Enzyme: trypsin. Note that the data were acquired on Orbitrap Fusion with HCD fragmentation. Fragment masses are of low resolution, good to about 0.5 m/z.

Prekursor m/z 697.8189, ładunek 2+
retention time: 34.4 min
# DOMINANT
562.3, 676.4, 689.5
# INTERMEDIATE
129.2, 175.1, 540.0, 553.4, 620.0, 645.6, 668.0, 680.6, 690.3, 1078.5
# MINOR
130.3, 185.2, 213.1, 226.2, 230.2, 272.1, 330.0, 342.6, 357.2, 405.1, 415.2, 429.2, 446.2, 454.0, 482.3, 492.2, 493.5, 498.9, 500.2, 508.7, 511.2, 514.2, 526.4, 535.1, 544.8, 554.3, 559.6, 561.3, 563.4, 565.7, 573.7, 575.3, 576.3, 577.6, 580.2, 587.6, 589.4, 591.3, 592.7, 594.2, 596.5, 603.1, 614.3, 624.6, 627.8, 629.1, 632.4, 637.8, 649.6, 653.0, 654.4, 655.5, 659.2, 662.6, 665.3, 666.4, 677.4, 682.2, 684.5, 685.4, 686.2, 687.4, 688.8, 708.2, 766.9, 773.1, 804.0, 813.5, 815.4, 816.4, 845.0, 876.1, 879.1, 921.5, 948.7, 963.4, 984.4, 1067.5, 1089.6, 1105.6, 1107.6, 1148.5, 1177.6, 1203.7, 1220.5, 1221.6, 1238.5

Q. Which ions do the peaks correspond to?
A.
y1 +R	175.1
y3 +RD	446.2
y4 +E	575.3
y8 2+	562.3
y9 +D	1238.5
y9 2+	620.0
b2 +[Carbamyl]-ID	272.1
y3-NH3	429.2
y9-NH3	1221.6
a1	129.2
b8 2+ or y8-H2O 2+	553.4

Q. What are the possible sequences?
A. [Carbamyl]-IDQYQEERDR 0.90

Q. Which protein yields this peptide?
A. Cyclic nucleotide-binding domain-containing protein (eshA, A0A1P8QJB3), residues 192 to 201.

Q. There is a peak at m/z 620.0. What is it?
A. m/z: 620.0 | Ion: y9 2+ | Description: the last 9 residues (DQYQEERDR), charge 2+

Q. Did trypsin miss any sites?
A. Missed sites: 1, after R8.

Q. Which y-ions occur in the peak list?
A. y1, y3, y4, y8 and y9.